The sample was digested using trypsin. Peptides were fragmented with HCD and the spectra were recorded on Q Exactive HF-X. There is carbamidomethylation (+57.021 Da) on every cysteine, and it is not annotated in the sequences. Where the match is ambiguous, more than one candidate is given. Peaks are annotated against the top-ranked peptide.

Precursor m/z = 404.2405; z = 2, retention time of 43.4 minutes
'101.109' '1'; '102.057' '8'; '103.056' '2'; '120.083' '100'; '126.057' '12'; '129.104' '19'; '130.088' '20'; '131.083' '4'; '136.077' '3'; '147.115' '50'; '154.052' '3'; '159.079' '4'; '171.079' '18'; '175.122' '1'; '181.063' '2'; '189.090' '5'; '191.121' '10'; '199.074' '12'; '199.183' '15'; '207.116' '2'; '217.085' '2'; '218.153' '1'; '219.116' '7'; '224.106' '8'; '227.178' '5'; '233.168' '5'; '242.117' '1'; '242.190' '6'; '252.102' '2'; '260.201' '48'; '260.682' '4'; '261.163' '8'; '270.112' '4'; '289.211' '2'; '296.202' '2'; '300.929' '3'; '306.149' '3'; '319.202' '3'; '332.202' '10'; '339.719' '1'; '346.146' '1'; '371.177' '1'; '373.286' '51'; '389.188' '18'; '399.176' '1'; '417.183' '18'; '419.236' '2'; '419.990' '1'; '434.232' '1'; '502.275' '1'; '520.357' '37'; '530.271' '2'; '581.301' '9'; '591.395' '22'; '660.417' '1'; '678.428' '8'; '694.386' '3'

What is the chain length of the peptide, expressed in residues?
Residue count: 7.

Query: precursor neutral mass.
Multiplying (m/z − 1.00728) by 2 gives a neutral mass of 806.466 Da.

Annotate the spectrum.
y1 147.115
y2 260.201
y3 373.286
y4 520.357
y4++ 260.682
y5 591.395
y5++ 296.202
y6 678.428
y6++ 339.719
b2 217.085
y1-H2O 129.104
y1-NH3 130.088
y2-H2O 242.190
y6-H2O 660.417
b2-H2O 199.074
b3-H2O 270.112
b4-H2O 417.183
b5-H2O 530.271
a1 102.057
a2 189.090
int. SA-CO 131.083
int. SA 159.079
int. AF-CO 191.121
int. LL-CO 199.183
int. AF 219.116
int. LL 227.178
int. FL-CO 233.168
int. FL 261.163
int. SAF 306.149
int. AFL 332.202
int. SAFL 419.236
imm. K 101.109
imm. F 120.083

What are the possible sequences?
ESAFLLK
Certainty: very high